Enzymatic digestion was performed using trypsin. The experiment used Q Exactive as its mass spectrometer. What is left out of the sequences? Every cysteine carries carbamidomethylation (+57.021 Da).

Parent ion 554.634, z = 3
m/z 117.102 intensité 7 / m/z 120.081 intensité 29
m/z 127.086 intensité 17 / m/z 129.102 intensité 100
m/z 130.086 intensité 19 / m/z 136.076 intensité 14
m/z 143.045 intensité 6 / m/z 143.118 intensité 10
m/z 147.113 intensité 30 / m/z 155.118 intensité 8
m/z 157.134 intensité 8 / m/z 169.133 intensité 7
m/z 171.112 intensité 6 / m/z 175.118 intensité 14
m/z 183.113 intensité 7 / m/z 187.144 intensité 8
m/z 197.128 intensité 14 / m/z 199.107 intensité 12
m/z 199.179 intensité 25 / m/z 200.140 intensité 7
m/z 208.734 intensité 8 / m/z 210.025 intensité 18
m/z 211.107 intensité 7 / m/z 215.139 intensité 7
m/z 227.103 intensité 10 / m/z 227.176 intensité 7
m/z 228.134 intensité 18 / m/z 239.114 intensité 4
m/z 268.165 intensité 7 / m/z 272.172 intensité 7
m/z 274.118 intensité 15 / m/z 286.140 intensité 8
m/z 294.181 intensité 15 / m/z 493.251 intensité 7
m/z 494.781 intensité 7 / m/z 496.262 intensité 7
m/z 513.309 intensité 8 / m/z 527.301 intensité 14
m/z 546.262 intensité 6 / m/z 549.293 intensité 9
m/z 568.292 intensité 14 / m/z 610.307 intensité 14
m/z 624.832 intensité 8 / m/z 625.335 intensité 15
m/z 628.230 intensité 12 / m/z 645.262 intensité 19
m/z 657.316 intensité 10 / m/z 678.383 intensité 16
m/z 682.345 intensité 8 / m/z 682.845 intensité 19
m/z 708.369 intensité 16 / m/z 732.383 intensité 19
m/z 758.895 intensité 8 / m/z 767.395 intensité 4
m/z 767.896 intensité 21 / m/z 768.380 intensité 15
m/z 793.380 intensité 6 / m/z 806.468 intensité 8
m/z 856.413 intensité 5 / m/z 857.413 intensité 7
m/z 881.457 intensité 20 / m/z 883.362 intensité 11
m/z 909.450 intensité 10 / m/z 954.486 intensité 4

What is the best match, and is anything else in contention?
KAVDAGDQAKAAELFK - secure

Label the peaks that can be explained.
y1-H2O 129.102
y1 147.113
Imm-F 120.081
y1-NH3 130.086
y6 678.383
y2 294.181
b4-NH3(2+) 199.107
b7 657.316
y13(2+) 682.345
y12(2+) 624.832
y7 806.468
y15-NH3(2+) 758.895
internal AVD 286.140
b2 200.140
y9-NH3(2+) 494.781
b2-NH3 183.113
b9 856.413
y15(2+) 767.395

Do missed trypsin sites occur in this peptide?
Number missed: 2, directly after K1 and K10.